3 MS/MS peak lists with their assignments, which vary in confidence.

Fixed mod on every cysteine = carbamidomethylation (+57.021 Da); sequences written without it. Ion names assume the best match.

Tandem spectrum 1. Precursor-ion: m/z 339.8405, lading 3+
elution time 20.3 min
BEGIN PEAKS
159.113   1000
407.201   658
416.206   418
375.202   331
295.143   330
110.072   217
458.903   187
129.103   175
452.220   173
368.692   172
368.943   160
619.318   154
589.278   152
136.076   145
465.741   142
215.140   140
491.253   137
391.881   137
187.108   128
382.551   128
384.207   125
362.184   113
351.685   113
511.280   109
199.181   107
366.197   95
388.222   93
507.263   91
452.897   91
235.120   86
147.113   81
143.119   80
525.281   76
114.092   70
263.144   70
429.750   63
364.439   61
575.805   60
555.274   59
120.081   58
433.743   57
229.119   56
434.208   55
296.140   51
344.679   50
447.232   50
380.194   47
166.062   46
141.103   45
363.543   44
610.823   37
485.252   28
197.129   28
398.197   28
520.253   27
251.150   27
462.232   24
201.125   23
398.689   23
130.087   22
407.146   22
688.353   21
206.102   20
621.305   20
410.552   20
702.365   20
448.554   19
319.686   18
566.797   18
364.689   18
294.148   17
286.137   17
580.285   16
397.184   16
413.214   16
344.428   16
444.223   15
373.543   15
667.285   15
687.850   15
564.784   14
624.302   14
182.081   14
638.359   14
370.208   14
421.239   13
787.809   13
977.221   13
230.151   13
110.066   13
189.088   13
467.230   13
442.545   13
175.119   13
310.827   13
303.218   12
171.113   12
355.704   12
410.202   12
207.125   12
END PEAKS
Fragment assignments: {"110.072": "imm. H", "129.103": "y1-H2O", "130.087": "y1-NH3", "147.113": "y1", "159.113": "a2", "187.108": "b2", "201.125": "int(VE-CO)", "229.119": "int(VE)", "230.151": "y2-CH4SO", "251.150": "int(LH)", "263.144": "y5-CH4SO++", "286.137": "y5-H2O++", "294.148": "y2", "295.143": "y5++", "310.827": "y8+++", "319.686": "y6-CH4SO++", "351.685": "y6++", "362.184": "int(ELH-H2O)", "380.194": "int(ELH)", "384.207": "y7-CH4SO++", "388.222": "y4-CH4SO", "407.201": "y7-H2O++", "416.206": "y7++", "433.743": "y8-CH4SO++", "434.208": "y4-H2O", "452.220": "y4", "465.741": "y8++", "525.281": "y5-CH4SO", "589.278": "y5", "638.359": "y6-CH4SO", "702.365": "y6"}
Hits:
1) SVELHGTM(ox)K 99%
Organism: Homo sapiens

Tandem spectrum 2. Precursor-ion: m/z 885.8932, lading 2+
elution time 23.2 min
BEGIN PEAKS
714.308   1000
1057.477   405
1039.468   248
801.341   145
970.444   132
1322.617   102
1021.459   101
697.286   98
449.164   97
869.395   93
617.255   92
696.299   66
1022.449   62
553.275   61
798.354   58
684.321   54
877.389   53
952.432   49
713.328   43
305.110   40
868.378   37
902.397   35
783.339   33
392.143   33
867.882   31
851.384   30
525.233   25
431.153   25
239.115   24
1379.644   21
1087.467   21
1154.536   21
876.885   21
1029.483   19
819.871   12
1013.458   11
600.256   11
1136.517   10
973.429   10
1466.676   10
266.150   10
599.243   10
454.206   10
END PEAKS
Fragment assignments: {"239.115": "b2", "266.150": "int(PPA)", "305.110": "y3", "392.143": "y4", "431.153": "y5-H2O", "449.164": "y5", "454.206": "b4", "553.275": "b5", "599.243": "y7-H2O", "617.255": "y7", "684.321": "b6", "696.299": "y8-H2O", "697.286": "y8-NH3", "714.308": "y8", "798.354": "b7", "801.341": "y9", "851.384": "b8-H2O", "869.395": "b8", "876.885": "prec-H2O++", "902.397": "y10", "952.432": "b9-H2O", "970.444": "b9", "973.429": "y11", "1029.483": "a10", "1039.468": "b10-H2O", "1057.477": "b10", "1087.467": "y12", "1136.517": "b11-H2O", "1154.536": "b11", "1322.617": "b13", "1379.644": "b14", "1466.676": "b15"}
Hits:
1) THTNVMNATSPPAGSNGN(deam) 60%
2) THTNVMNATSPPAGSN(deam)GN 40%
Same sequence; the site is what is uncertain.
Organism: Homo sapiens

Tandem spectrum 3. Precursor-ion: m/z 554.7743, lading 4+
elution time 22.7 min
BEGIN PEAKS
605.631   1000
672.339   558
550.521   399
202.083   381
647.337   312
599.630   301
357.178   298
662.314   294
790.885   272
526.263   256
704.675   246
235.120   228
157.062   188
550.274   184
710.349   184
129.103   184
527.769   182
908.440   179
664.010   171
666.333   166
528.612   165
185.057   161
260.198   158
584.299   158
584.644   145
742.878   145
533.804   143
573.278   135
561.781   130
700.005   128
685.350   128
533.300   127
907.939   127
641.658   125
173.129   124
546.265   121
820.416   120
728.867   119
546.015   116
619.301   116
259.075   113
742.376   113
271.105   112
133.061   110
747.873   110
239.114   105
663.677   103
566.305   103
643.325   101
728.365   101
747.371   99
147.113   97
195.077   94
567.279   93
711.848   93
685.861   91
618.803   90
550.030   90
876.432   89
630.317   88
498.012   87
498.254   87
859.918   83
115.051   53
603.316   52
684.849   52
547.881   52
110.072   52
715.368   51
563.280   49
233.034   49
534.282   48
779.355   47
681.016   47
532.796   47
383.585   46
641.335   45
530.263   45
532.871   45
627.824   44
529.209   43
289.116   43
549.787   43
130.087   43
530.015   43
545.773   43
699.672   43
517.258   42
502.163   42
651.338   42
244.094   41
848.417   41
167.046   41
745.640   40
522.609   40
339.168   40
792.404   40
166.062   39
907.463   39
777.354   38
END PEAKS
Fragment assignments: {"110.072": "imm. H", "185.057": "b2-NH3", "202.083": "b2", "235.120": "int(PH)", "244.094": "int(DGA)", "271.105": "b3-H2O", "289.116": "b3", "357.178": "y4-H2O", "517.258": "y11-H2O++", "526.263": "y11++", "550.274": "prec-H2O++++", "550.521": "prec-NH3++++", "561.781": "y12++", "573.278": "y18+++", "605.631": "y19+++", "618.803": "y13++", "619.301": "y13++ isotope", "643.325": "y20+++", "662.314": "y14++", "672.339": "y21+++", "710.349": "y22+++", "711.848": "y15++", "747.371": "y16++", "747.873": "y16++ isotope", "777.354": "b8-NH3", "779.355": "y8", "790.885": "y17++", "876.432": "b9-NH3", "907.463": "y9", "907.939": "y19++", "908.440": "y19++ isotope"}
Hits:
1) SNSLPHSAVSNAGSKSSVMDGAI 99%
Organism: Homo sapiens

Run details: Sample species: Homo sapiens. The technique used to fragment the peptides was HCD.